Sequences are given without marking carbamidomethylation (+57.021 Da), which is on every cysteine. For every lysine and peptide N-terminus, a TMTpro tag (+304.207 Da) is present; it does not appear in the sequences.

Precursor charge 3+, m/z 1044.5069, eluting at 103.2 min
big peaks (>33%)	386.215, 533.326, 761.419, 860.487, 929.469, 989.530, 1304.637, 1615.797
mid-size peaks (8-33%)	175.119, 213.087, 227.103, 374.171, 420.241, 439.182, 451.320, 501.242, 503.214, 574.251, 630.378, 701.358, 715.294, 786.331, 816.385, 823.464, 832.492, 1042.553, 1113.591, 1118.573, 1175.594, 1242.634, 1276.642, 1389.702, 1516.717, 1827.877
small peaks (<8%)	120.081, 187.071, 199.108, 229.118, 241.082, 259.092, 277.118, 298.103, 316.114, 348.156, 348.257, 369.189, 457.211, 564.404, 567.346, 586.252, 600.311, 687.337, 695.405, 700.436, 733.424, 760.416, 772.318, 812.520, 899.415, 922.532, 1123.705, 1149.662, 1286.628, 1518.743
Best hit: DLPMVEEGEPDPEFEAILDTVDPNR
Est. probability: 0.99
PTMs: only the fixed ones
Chemical formula: C130[13C]7H212N30[15N]2O49S
Theoretical neutral mass: 3130.4977 Da
Backbone bonds with an ion: 22 of 24
Precursor neutral mass: 3130.499 Da
Termini: one end was not made by the enzyme
Order taken from the database: P10-D11, P23-N24
Explained peaks: 120.08 = immonium F, 175.12 = y1, 187.07 = EG internal, 199.11 = EP-CO internal, 213.09 = PD internal, 227.10 = EP internal, 229.12 = VE internal, 241.08 = EE-H2O internal, 259.09 = EE internal, 277.12 = EF internal, 298.10 = EEG-H2O internal, 316.11 = EEG internal, 348.16 = FEA internal, 369.19 = y3-NH3, 374.17 = PEF internal, 386.22 = y3, 420.24 = b1, 439.18 = EPDP internal, 457.21 = PMVE internal, 501.24 = y4, 503.21 = PEFE internal, 533.33 = b2, 574.25 = PEFEA internal, 586.25 = PMVEE internal, 600.31 = y5, 630.38 = b3, 687.34 = PEFEAI internal, 701.36 = y6, 715.29 = PDPEFE internal, 733.42 = a4, 761.42 = b4, 816.39 = y7, 832.49 = a5, 860.49 = b5, 929.47 = y8, 989.53 = b6, 1042.55 = y9, 1113.59 = y10, 1118.57 = b7, 1175.59 = b8, 1242.63 = y11, 1276.64 = a9, 1286.63 = b9-H2O, 1304.64 = b9, 1389.70 = y12, 1516.72 = b11, 1518.74 = y13, 1615.80 = y14, 1827.88 = y16

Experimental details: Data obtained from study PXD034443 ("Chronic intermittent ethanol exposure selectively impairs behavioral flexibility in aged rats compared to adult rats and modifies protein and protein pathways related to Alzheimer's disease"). The sample under study is from Rattus norvegicus. Sample details: material: hippocampus; time: aged (70 weeks old at start); tmt mix: ethanol gavage and water gavage rats; fraction: 8. Digestion enzyme: trypsin. MS used: Q Exactive HF.